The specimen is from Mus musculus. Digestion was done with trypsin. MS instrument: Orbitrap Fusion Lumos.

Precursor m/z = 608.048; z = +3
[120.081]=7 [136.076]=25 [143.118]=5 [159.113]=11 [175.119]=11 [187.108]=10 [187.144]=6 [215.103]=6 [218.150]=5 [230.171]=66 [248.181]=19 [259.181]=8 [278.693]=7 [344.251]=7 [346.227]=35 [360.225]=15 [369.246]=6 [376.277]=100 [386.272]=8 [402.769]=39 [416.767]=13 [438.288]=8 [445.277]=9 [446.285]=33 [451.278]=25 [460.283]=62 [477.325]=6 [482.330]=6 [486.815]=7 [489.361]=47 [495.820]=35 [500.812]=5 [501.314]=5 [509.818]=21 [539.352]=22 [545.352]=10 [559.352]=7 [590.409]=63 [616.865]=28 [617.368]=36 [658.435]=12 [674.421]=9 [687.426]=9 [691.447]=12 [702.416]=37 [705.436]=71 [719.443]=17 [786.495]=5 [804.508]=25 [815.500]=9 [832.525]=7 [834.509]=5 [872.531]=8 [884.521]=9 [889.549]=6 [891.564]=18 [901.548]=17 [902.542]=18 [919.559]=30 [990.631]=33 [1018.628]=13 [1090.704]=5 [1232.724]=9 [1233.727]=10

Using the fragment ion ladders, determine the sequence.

Converting the precursor at m/z 608.048 (3+) to neutral mass gives 1821.122 Da.

y ions in order from the C-terminus, measured from water plus a proton (19.018):
y1 376.277: +357.259 = K(+229.16)
y2 489.361: +113.084 = L/I
y3 590.409: +101.048 = T
y4 705.436: +115.027 = D
y5 804.508: +99.072 = V
What remains between the final y ion and the whole peptide (MH+)? 1017.62 = a stretch of undetermined residues

With a proton (1.007) as the starting point, the b ladder from the N-terminus reads:
b1 386.272: +385.265 = R with the terminal +229.16
b 719.443: +333.171 = a stretch of undetermined residues
b 832.525: +113.082 = L/I
b 919.559: +87.034 = S
b 1018.628: +99.069 = V
b 1232.724: +214.096 = maybe D + V; order not shown
From the last b ion to the whole peptide (MH+ - H2O): 571.39 = a stretch of undetermined residues

That gives [+229.1629]-R[gap 333.171]LSVVDTLK[+229.1629]; these steps do not settle the rest. Each L may be isoleucine.

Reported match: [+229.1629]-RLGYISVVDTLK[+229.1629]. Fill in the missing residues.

Gap 333.171 -> LGY (333.169)
Whole peptide: calculated 1821.113 Da, measured 1821.122.

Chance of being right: 99%
What each peak is:
376.277,y1
489.361,y2
590.409,y3
705.436,y4
804.508,y5
386.272,b1
278.693,b3++
719.443,b4
360.225,b4++
832.525,b5
416.767,b5++
919.559,b6
460.283,b6++
1018.628,b7
509.818,b7++
559.352,b8++
1232.724,b9
616.865,b9++
687.426,y4-H2O
786.495,y5-H2O
482.330,b2-NH3
539.352,b3-NH3
702.416,b4-NH3
815.500,b5-NH3
901.548,b6-H2O
451.278,b6-H2O++
500.812,b7-H2O++
691.447,a4
891.564,a6
990.631,a7
159.113,SV-CO internal
187.108,SV internal
215.103,VD internal
136.076,Y immonium
230.171,tag ion
501.314,b7-H2O++ isotope
617.368,b9++ isotope
1233.727,b9 isotope